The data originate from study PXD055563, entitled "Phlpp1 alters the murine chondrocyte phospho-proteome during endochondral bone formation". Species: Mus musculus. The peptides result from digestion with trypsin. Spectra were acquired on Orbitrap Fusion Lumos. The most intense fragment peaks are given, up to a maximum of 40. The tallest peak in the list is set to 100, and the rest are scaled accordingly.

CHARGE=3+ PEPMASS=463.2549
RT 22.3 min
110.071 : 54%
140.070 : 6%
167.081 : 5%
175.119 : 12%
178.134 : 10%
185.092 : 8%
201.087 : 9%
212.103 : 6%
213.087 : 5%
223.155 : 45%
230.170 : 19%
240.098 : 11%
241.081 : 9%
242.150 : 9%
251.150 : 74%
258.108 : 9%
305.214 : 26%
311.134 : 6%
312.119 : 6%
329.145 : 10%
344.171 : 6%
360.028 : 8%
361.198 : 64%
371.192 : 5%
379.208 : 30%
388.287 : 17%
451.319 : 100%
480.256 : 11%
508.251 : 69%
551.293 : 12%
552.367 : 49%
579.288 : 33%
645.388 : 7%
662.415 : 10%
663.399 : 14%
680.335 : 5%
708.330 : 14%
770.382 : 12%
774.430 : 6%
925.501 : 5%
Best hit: HLQEAEQTK[+304.2071] - 0.99
Error: +0.1 ppm; Intensity explained: 82%; Cleavages seen: 7 of 8; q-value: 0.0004; Protein: Importin-9 (Ipo9, Q91YE6); Protein positions: 428-436; Organism: Mus musculus; Precursor neutral mass: 1386.743 Da
Annotated peaks: [(451.32, "y1+"), (552.37, "y2+"), (251.15, "b2+"), (379.21, "b3+"), (508.25, "b4+"), (579.29, "b5+"), (708.33, "b6+"), (662.42, "y3-H2O+"), (663.40, "y3-NH3+"), (361.20, "b3-H2O+"), (223.16, "a2+"), (480.26, "a4+"), (551.29, "a5+"), (680.34, "a6+"), (201.09, "internal-EA"), (240.10, "internal-QE-H2O"), (242.15, "internal-LQ"), (258.11, "internal-QE"), (311.13, "internal-QEA-H2O"), (329.15, "internal-QEA"), (371.19, "internal-LQE"), (110.07, "imm H"), (305.21, "intact tag")]